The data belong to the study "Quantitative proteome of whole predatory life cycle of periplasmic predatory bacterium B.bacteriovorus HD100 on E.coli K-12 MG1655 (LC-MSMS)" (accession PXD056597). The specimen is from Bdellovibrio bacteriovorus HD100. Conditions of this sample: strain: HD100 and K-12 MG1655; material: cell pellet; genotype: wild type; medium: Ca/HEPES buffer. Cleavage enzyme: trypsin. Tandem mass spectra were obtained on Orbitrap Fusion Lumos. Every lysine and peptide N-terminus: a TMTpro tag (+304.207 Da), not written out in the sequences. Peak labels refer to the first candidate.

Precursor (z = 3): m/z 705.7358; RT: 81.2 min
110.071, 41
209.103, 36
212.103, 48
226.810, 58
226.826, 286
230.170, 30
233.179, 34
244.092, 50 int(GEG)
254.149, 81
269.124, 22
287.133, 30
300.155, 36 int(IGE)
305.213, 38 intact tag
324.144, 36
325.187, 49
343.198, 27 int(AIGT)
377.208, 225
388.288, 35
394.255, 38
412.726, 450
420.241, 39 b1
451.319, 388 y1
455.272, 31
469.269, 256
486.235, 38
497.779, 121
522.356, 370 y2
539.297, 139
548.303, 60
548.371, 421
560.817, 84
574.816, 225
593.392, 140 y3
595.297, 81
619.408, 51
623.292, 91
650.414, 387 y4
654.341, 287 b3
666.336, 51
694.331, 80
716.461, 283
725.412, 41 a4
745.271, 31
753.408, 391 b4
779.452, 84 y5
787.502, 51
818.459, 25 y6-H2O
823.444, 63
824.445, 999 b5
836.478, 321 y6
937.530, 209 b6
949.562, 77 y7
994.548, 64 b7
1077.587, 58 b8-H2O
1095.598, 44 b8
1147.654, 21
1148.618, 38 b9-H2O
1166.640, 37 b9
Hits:
  DSFVAIGTAIGEGAAK 0.99
PTMs: only the fixed ones
Formula: C82[13C]14H157N19[15N]4O29
Calculated monoisotopic mass: 2114.1869 Da
Precursor mass error: -0.6 ppm
Bonds covered: 14 of 15
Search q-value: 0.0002
Protein match: Uncharacterized protein (Bd3850, Q6MGS2)
Taxon: Bdellovibrio bacteriovorus
Stretches of unproven order: S2-F3